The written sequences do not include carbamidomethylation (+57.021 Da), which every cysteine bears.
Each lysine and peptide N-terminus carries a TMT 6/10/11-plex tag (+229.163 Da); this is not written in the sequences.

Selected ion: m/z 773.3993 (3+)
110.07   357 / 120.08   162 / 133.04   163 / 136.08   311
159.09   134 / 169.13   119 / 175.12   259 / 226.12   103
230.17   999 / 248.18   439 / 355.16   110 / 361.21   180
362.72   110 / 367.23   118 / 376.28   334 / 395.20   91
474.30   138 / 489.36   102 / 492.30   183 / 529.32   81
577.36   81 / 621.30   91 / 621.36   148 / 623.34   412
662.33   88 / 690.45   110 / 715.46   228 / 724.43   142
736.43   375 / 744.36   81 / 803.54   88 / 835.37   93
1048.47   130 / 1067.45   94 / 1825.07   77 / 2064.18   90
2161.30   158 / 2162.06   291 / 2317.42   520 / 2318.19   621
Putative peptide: MLFWACSTNKPEGYR
P(correct): 90%
Monoisotopic mass: 2317.1753 Da; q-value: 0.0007; Source protein: FAS-associated factor 2 (FAF2, Q96CS3)
Interpreted peaks:
F immonium: 120.08
C(cam) immonium: 133.04
Y immonium: 136.08
W immonium: 159.09
y1+: 175.12
cleaved tag: 230.17
b1+: 361.21
y3+: 395.20
b2+: 474.30
y5+: 621.30
b3+: 621.36
prec+: 2318.19

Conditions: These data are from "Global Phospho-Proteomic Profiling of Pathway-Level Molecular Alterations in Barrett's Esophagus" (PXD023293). The sample was sourced from Homo sapiens. Recorded for this sample: material: esophageal biopsy; multiplexed: Barrett's esophagus, paired adjacent normal and non-Barrett's control biopsies. The protease here was trypsin. Spectra were acquired on Q Exactive HF-X. The software merged each recognised isotope cluster into one peak at charge 1.